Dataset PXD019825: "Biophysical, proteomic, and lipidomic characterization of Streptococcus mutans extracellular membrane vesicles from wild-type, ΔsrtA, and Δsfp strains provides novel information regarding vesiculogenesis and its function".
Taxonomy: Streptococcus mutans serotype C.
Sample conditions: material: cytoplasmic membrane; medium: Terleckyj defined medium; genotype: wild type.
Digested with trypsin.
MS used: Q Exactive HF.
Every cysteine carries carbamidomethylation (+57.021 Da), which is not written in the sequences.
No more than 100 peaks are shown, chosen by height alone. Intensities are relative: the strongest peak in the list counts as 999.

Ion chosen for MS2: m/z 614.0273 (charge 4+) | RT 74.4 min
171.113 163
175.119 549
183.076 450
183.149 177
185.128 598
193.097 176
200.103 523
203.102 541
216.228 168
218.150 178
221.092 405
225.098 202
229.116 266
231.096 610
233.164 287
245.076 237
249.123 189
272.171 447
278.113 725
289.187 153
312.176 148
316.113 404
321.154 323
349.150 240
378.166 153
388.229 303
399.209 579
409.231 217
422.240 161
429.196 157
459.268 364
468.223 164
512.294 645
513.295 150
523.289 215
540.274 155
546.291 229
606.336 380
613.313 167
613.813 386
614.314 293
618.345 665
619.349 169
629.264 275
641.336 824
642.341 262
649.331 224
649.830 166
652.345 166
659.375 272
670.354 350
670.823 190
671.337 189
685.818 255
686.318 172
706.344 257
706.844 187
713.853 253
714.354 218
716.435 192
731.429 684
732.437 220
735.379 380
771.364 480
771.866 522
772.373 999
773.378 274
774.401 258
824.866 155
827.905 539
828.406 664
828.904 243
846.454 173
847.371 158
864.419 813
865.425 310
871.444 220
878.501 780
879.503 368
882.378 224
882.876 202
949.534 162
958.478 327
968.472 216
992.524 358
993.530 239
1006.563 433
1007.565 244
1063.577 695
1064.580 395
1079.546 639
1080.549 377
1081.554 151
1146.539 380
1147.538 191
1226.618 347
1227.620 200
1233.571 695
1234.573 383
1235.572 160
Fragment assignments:
mz,ion
175.119,y1 +R
312.176,y2 +H
399.209,y3 +S
512.294,y4 +L
641.336,y5 +E
772.373,y6 +M
871.444,y7 +V
958.478,y8 +S
1146.539,y10 +GM
1233.571,y11 +S
685.818,y12^2 +H
824.866,y14^2 +YN[Deamidated]
882.378,y15^2 +D
200.103,b2 +AQ
183.076,b2-NH3
378.166,int. TEF
513.295,y4 M+1
642.341,y5 M+1
686.318,y12^2 M+1
773.378,y6 M+1
882.876,y15^2 M+1
1147.538,y10 M+1
1234.573,y11 M+1
1235.572,y11 M+2
Possible peptides:
#1 AQTEFLDYN[Deamidated]HSGMSVMELSHR | 98%
PTMs: deamidation on N9
Elemental formula: C104H157N29O36S2
Mass error: +0.5 ppm
Intensity explained: 27%
Bond coverage: 14 of 20
Protein: Phosphoserine aminotransferase (serC, Q8DSV3)
Location: 21-41
Protein's organism: Streptococcus mutans
Order not shown by the fragments: A1-Q2, T3-L6, Y8-N9, G12-M13